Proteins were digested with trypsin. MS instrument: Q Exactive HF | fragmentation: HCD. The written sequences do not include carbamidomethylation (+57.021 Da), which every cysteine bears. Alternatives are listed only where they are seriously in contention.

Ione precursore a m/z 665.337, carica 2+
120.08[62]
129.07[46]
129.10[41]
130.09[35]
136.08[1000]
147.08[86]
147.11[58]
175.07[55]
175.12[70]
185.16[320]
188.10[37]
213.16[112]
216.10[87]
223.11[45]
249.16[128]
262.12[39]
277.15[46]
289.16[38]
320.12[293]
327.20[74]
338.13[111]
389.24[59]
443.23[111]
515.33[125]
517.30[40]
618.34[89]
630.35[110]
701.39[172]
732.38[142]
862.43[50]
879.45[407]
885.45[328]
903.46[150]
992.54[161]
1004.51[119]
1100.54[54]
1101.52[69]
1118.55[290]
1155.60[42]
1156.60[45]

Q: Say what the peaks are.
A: 120.08 -> imm F, 129.10 -> y1-H2O+, 130.09 -> y1-NH3+, 136.08 -> imm Y, 147.08 -> a2+, 147.11 -> y1+, 175.07 -> b2+, 188.10 -> internal NT-CO, 216.10 -> internal NT, 249.16 -> internal YL-CO, 262.12 -> internal FN, 277.15 -> internal YL, 320.12 -> b3-H2O+, 338.13 -> b3+, 389.24 -> y3+, 517.30 -> y4+, 618.34 -> y5+, 732.38 -> y6+, 862.43 -> y7-NH3+, 879.45 -> y7+, 992.54 -> y8+, 1155.60 -> y9+, 1156.60 -> y9+ M+1

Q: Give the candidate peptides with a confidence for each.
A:
  SSYLFNTQLEK (firm, 99%)

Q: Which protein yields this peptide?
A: Putative ion channel POLLUX-like 1 (At5g02940, Q8VZM7, Arabidopsis thaliana), residues 146 to 156; number of other genes with the same peptide: 3.